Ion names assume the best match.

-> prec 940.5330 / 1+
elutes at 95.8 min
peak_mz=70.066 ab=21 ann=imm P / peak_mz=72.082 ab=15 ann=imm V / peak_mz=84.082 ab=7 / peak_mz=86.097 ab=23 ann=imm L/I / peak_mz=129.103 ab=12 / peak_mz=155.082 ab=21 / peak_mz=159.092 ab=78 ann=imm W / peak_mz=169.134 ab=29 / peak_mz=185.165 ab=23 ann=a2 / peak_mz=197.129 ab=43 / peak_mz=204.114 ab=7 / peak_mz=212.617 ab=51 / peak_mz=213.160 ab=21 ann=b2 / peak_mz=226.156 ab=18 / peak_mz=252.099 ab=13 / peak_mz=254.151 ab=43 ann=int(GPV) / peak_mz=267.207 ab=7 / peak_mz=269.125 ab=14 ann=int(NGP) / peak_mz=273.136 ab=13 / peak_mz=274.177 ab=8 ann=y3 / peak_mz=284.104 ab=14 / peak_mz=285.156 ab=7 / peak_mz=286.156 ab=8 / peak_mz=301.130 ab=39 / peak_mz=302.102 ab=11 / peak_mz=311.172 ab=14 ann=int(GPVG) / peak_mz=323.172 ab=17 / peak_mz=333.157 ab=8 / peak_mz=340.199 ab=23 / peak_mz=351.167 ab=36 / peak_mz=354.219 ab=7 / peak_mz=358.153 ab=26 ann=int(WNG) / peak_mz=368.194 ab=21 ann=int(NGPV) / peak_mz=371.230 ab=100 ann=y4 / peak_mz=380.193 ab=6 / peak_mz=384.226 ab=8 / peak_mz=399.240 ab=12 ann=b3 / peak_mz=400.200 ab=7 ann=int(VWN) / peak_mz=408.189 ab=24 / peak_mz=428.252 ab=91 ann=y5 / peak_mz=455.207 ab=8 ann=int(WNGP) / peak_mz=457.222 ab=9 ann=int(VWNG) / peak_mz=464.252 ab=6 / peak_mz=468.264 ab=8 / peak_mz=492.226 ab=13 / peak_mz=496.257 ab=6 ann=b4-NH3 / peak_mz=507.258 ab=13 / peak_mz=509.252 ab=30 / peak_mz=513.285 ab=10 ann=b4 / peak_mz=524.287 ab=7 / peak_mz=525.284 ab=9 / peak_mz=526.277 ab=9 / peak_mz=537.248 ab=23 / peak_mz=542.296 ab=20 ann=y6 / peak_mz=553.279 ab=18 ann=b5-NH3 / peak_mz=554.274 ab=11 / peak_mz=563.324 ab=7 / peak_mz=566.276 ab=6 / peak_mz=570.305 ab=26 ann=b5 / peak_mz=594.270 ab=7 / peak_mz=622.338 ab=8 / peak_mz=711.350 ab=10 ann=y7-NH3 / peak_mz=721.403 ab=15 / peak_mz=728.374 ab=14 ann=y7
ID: IVWNGPVGV, probability 99%
Mods: none
Explained intensity: 51%
Bond coverage: 5 of 8
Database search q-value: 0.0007
From protein: Phosphoglycerate kinase 1 (PGK1, P00558)
Species: Homo sapiens
Observed mass: 939.526 Da
Order not fixed by the main ion series: I1-V2, V7-V9

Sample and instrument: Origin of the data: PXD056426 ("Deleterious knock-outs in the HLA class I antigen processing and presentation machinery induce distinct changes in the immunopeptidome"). Taxonomy: Homo sapiens. Sample details: strain: HAP1; material: cultured cells; extract: HLA class I immunopeptides (W6/32 immunoprecipitation). These are peptides measured without any protease digest. How were the spectra acquired? On Q Exactive HF, using HCD.